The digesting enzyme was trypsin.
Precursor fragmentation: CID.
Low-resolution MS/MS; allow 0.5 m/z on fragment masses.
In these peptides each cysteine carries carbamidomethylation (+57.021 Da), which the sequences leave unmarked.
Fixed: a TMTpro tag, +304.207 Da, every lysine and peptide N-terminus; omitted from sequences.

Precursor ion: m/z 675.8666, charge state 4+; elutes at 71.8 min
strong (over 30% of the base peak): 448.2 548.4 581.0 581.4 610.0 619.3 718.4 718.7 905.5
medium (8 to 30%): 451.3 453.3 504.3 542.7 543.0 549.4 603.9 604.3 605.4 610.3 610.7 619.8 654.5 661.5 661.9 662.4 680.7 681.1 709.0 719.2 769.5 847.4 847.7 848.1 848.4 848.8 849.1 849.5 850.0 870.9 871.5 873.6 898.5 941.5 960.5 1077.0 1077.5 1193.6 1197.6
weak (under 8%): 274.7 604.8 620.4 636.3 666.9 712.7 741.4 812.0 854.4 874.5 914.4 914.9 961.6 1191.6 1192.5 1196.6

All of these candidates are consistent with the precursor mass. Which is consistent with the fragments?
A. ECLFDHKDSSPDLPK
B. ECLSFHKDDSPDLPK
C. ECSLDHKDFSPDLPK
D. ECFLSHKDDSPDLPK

Best fit: D
The b and y ion matches total 16 for A, 18 for B, 15 for C and 20 for D.

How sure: 0.99
Fragment annotation: {"548.4": "y2", "718.7": "b13^3+", "581.0": "b9^3+", "905.5": "b10-H2O^2+", "610.0": "b10^3+", "549.4": "y2 isotope", "661.5": "y3", "451.3": "y1", "1077.5": "b13^2+", "873.6": "y5", "960.5": "y6", "543.0": "b8^3+", "870.9": "b9^2+", "941.5": "b5", "274.7": "y2^2+", "854.4": "b4", "874.5": "y5 isotope", "741.4": "b3", "961.6": "y6 isotope", "914.4": "b10^2+", "812.0": "y9^2+"}